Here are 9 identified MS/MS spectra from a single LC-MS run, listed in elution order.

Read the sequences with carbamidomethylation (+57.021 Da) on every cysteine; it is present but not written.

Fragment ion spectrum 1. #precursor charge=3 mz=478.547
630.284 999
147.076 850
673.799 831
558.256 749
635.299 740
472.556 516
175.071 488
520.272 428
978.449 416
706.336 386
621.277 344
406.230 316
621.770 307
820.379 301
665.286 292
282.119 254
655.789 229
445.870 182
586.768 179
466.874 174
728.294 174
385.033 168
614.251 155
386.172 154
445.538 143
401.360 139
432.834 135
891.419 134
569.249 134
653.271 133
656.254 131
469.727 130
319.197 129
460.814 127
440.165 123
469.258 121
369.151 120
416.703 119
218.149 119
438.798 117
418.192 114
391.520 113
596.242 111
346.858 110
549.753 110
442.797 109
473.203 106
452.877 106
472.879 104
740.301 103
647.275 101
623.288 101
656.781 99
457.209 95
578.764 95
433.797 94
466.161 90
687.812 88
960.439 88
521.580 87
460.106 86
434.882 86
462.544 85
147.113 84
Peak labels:
630.284	y13²⁺
147.076	a2
673.799	y14²⁺
558.256	y11²⁺
635.299	y6
175.071	b2
520.272	y5
978.449	y10
706.336	y7
621.277	y13-H2O²⁺
406.230	y4
621.770	y13-NH3²⁺
820.379	y8
665.286	y14-NH3²⁺
282.119	int(SGH)
586.768	y12²⁺
728.294	b8
614.251	b7
891.419	y9
319.197	y3
369.151	int(SSGH)
218.149	y2
596.242	b7-H2O
960.439	y10-H2O
147.113	y1
Candidate: SSSGHSANADNSTAK, very strong
Calculated monoisotopic mass: 1432.6179 Da; Bond coverage: 14 of 14; From protein: Acetyl-coA carboxylase ACC2 (ACC2, S8EUN2)

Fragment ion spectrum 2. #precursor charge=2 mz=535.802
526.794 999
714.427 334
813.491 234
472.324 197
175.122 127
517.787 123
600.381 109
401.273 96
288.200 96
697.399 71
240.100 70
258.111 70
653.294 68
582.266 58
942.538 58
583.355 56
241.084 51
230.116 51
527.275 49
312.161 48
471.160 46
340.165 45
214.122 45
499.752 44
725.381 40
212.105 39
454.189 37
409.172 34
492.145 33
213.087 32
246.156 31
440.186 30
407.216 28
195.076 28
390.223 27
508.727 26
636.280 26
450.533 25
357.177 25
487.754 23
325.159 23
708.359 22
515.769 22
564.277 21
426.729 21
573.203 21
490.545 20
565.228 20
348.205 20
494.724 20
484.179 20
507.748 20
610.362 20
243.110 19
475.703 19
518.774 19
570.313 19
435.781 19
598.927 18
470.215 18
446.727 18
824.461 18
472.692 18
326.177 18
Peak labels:
526.794	precursor-H2O²⁺
714.427	y6
813.491	y7
472.324	y4
175.122	y1
600.381	y5
288.200	y2
697.399	y6-NH3
240.100	b2-H2O
258.111	b2
653.294	b6-NH3
942.538	y8
583.355	y5-NH3
241.084	b2-NH3
230.116	a2
454.189	b4-NH3
357.177	b3
243.110	int(NQ)
Candidate: QEVNQALLR, very strong
Calculated monoisotopic mass: 1069.5880 Da; Bond coverage: 7 of 8; From protein: DnaJ domain-containing protein (TGME49_223420, S8F076)

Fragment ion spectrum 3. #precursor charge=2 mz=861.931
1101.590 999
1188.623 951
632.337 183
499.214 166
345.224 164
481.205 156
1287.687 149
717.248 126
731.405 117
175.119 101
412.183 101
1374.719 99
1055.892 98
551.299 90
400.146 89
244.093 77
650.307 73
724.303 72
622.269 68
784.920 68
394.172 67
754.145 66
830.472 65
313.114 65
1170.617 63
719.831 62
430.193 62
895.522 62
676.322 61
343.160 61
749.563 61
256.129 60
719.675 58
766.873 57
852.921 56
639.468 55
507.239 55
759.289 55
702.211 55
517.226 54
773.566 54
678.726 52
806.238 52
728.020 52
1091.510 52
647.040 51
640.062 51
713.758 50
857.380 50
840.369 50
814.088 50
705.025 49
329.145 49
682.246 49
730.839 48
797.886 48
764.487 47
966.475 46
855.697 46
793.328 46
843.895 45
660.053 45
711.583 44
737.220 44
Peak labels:
1101.590	y11
1188.623	y12
632.337	y6
345.224	y3
1287.687	y13
731.405	y7
175.119	y1
1374.719	y14
551.299	y11²⁺
244.093	b3-H2O
622.269	b7
830.472	y8
1170.617	y12-H2O
852.921	precursor-H2O²⁺
517.226	b6-H2O
Candidate: SSSSSVSPSSVVSAEGIR, very strong
Calculated monoisotopic mass: 1721.8432 Da; Bond coverage: 9 of 17; From protein: RNA recognition motif-containing protein (TGME49_292200, S8GI49)

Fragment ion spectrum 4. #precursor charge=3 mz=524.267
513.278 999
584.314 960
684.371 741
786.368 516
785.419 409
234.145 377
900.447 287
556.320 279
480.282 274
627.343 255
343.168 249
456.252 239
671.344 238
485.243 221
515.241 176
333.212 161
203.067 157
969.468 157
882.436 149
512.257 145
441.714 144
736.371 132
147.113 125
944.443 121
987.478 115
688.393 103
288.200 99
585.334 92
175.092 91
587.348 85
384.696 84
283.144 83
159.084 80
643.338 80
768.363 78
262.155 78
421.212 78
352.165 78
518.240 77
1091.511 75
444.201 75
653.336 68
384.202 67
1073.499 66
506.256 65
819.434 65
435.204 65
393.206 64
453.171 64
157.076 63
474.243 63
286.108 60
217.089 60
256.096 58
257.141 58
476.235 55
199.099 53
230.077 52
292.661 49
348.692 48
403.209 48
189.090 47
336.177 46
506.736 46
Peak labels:
513.278	b5
584.314	b6
684.371	y6
786.368	b8
785.419	y7
234.145	y2
900.447	y8
556.320	a6
480.282	y4
627.343	y5
343.168	b3
456.252	b4
671.344	b7
333.212	y3
203.067	int(SD)
969.468	y9-H2O
882.436	y8-H2O
147.113	y1
944.443	b10
987.478	y9
384.696	y7-NH3²⁺
768.363	b8-H2O
352.165	int(GFF)
1091.511	b11
653.336	b7-H2O
1073.499	b11-H2O
435.204	b9-H2O²⁺
257.141	b5²⁺
292.661	b6²⁺
336.177	b7²⁺
Candidate: RADLGASDTGFFVSK, very strong
Calculated monoisotopic mass: 1569.7787 Da; Bond coverage: 12 of 14; From protein: Uncharacterized protein (TGME49_310170, A0A125YTK4)

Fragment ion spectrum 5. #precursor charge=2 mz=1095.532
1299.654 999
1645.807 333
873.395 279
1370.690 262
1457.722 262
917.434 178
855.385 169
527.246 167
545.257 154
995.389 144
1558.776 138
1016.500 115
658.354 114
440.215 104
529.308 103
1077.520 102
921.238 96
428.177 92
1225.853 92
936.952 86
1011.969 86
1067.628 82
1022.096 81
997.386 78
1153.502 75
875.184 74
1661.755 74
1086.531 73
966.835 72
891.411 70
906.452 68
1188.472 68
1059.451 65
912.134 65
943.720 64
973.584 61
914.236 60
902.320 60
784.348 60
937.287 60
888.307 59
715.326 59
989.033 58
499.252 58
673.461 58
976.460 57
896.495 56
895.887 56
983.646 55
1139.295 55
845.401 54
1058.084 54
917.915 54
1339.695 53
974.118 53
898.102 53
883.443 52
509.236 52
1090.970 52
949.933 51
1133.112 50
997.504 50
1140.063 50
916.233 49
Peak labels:
1299.654	y13
1645.807	y17
873.395	b10-H2O
1370.690	y14
1457.722	y15
917.434	y9
527.246	b6-H2O
545.257	b6
1558.776	y16
1016.500	y10
658.354	y6
529.308	y5
428.177	b5-H2O
1661.755	b18
1086.531	precursor-H2O²⁺
891.411	b10
715.326	b8-H2O
Candidate: SPSSSVSTSAPSVVGSDEPLGSR, strong
Calculated monoisotopic mass: 2189.0448 Da; Bond coverage: 9 of 22; From protein: Uncharacterized protein (TGME49_255880, A0A125YUB4)

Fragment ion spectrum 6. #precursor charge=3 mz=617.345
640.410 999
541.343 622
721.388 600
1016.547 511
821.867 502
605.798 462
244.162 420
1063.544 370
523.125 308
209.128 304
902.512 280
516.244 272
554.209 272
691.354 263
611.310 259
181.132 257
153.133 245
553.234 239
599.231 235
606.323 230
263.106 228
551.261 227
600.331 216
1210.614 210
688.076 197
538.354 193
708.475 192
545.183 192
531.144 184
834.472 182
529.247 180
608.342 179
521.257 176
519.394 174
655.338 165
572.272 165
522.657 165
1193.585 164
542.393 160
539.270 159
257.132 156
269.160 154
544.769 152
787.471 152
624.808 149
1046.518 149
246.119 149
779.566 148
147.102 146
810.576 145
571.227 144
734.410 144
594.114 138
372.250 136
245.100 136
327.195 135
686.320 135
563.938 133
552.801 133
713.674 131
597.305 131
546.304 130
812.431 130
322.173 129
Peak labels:
640.410	b6
541.343	b5
721.388	y6
1016.547	b9
605.798	y10²⁺
244.162	y2
1063.544	y9
902.512	b8
1210.614	y10
834.472	y7
655.338	y11²⁺
1193.585	y10-NH3
787.471	b7
1046.518	y9-NH3
597.305	y10-NH3²⁺
Candidate: RVATLVFDNLDSFKPK, strong
Calculated monoisotopic mass: 1849.0098 Da; Bond coverage: 7 of 15; From protein: RAP domain-containing protein (TGME49_237010, S8EW79)

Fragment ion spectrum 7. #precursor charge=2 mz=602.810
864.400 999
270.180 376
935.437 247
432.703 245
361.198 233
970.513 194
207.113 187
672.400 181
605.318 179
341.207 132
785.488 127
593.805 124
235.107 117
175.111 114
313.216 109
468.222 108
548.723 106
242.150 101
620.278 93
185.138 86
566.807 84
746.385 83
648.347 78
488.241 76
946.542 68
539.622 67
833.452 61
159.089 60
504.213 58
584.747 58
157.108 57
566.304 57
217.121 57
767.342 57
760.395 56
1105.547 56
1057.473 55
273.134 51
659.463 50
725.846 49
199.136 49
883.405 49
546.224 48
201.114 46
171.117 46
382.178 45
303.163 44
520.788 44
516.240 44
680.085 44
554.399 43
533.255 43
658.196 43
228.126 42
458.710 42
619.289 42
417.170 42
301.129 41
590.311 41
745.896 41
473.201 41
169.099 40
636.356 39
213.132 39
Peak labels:
864.400	y7
270.180	b3
935.437	y8
432.703	y7²⁺
361.198	y2
207.113	int(FS-CO)
593.805	precursor-H2O²⁺
235.107	int(FS)
468.222	y8²⁺
242.150	int(GIA)
620.278	y5
159.089	immonium W
157.108	y1-H2O
767.342	y6
1105.547	y10
169.099	int(AP)
Candidate: VGIAPFSGDWR, very strong
Calculated monoisotopic mass: 1203.6037 Da; Bond coverage: 6 of 10; From protein: 3' exoribonuclease family, domain 1 domain-containing protein (TGME49_231040, S8F2W2)

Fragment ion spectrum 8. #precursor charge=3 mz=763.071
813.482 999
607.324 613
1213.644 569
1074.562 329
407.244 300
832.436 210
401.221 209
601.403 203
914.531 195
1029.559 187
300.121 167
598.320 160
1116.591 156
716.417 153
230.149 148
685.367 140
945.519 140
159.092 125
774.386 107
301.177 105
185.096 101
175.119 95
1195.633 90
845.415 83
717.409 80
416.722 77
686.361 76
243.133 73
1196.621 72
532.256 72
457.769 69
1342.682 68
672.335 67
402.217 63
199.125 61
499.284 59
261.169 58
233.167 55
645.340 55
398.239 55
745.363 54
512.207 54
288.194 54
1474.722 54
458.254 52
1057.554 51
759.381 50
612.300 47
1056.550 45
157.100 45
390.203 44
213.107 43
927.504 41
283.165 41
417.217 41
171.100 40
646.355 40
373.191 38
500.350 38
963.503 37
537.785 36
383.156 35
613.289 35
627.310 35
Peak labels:
813.482	y7
607.324	y11²⁺
1213.644	y11
1074.562	b9
407.244	y7²⁺
832.436	b7
601.403	y5
914.531	y8
1029.559	y9
300.121	int(PSD)
598.320	y11-H2O²⁺
1116.591	y10
230.149	b2
685.367	b6
945.519	b8
159.092	immonium W
774.386	int(PTWFLE)
175.119	y1
1195.633	y11-H2O
416.722	b7²⁺
243.133	int(LE)
1196.621	y11-NH3
532.256	int(PTWF)
457.769	y8²⁺
1342.682	y12
499.284	b5
645.340	int(PTWFL)
398.239	b4
1474.722	b13
1057.554	b9-H2O+i
1056.550	b9-H2O
390.203	int(FLE)
927.504	b8-H2O
500.350	y4
537.785	b9²⁺
Candidate: TKAPTWFLEPSDTPDTVIIR, very strong
Calculated monoisotopic mass: 2286.1896 Da; Bond coverage: 14 of 19; From protein: Splicing factor Cactin (TGME49_244380, S8GPP8)

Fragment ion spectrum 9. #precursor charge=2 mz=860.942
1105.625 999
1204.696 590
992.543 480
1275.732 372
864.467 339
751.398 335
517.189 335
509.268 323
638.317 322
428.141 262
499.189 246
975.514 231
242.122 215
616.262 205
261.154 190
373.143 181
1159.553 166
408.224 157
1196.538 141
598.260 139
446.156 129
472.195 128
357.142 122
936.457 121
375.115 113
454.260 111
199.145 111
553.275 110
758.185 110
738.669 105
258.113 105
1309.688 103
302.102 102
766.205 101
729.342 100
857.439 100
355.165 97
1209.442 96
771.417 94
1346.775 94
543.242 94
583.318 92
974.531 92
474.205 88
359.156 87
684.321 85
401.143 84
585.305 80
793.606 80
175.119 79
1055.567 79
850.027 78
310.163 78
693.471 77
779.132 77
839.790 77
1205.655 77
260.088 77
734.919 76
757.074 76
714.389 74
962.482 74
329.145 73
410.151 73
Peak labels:
1105.625	y9
1204.696	y10
992.543	y8
1275.732	y11
751.398	y6
517.189	b6
509.268	y4
638.317	y5
428.141	b5-H2O
975.514	y8-NH3
616.262	b7
261.154	y2
408.224	y3
446.156	b5
375.115	b4
729.342	b8
1346.775	y12
974.531	y8-H2O
260.088	b3
Candidate: GSDDAAVLQILETFNK, very strong
Calculated monoisotopic mass: 1719.8679 Da; Bond coverage: 11 of 15; From protein: STEEP1 domain-containing protein (TGME49_269410, S8EY60)

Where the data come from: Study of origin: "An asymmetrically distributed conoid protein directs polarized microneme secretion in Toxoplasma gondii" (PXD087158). Source species: Toxoplasma gondii ME49. Biotinylated proteins enriched on streptavidin magnetic beads, separated by SDS-PAGE, in-gel reduced, alkylated and trypsin-digested; peptides analysed by LC-MS/MS on Orbitrap Astral and Orbitrap Eclipse. Conditions of this sample: extract: streptavidin enrichment of biotinylated proteins, in-gel tryptic digest. Proteins were digested with trypsin.